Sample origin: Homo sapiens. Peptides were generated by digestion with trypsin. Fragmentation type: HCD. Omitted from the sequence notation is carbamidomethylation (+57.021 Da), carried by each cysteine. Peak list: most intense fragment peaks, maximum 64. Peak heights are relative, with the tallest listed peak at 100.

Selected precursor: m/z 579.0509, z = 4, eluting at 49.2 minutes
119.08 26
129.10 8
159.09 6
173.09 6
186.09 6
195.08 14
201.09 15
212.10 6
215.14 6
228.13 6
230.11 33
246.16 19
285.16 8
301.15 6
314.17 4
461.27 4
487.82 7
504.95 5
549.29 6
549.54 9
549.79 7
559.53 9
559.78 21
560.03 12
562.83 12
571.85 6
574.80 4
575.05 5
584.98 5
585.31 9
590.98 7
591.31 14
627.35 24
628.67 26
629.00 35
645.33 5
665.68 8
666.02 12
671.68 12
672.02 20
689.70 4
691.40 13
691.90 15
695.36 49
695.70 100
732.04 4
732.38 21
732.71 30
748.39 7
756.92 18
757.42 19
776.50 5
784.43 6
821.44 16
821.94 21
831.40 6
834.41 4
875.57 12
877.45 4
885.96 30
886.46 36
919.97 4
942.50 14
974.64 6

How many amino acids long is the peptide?
Length: 20 residues.

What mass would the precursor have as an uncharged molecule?
That works out to 2312.174 Da: (m/z − 1.00728) × 4.

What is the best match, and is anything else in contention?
{"TQAEIQ[+0.9840]EMKEALRPLQAEAR": "99%"}

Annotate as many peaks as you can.
y(2) at 246.16, y(7) at 784.43, y(10) 2+ at 562.83, y(11) 2+ at 627.35, y(12) 2+ at 691.40, y(12) 3+ at 461.27, y(13) 2+ at 756.92, y(13) 3+ at 504.95, y(14) 2+ at 821.44, y(15) 2+ at 885.96, y(15) 3+ at 590.98, y(16) 2+ at 942.50, y(16) 3+ at 628.67, y(17) 3+ at 671.68, y(18) 3+ at 695.36, b(2) at 230.11, b(3) at 301.15, y(15)-NH3 2+ at 877.45, b(2)-H2O at 212.10, p-NH3 4+ at 574.80, int(AEI) at 314.17, p-NH3 4+ isotope at 575.05, y(15) 3+ isotope at 591.31, y(16) 3+ isotope at 629.00, y(17) 3+ isotope at 672.02, y(12) 2+ isotope at 691.90, y(18) 3+ isotope at 695.70, y(13) 2+ isotope at 757.42, y(14) 2+ isotope at 821.94, y(15) 2+ isotope at 886.46

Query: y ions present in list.
y2, y7, y10, y11, y12, y13, y14, y15, y16, y17 and y18.